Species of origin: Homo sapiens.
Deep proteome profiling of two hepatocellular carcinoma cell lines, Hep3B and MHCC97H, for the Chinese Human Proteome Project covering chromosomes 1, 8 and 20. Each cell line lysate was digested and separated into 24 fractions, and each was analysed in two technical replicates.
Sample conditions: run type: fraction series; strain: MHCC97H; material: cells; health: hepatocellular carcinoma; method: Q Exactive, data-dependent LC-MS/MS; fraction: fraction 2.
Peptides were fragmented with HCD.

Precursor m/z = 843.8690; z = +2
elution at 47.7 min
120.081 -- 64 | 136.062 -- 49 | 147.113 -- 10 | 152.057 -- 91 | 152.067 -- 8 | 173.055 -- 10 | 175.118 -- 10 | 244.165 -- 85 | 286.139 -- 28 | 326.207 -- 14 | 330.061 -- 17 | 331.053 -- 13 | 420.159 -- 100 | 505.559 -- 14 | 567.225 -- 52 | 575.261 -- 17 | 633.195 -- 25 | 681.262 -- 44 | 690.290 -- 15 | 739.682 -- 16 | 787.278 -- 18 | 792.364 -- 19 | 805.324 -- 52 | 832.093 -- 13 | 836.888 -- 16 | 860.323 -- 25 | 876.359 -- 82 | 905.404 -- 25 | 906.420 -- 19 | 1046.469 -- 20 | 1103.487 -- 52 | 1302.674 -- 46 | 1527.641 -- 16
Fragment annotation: 120.081 is imm. F, 147.113 is y1+, 244.165 is y2+, 575.261 is y5+, 690.290 is y6+, 805.324 is y7+, 876.359 is y8+, 1046.469 is y10+, 1103.487 is y11+
Best match: C[Carbamidomethyl]YLFGGLAN[Deamidated]DSEDPK (confidence 99%)
Chemical formula: C73H107N17O27S
Calculated monoisotopic mass: 1685.7243 Da
Mass error: -0.5 ppm
Intensity explained: 36%
Bonds covered: 8 of 14
From protein: Host cell factor 1 (HCFC1, P51610)
Measured neutral mass: 1685.723 Da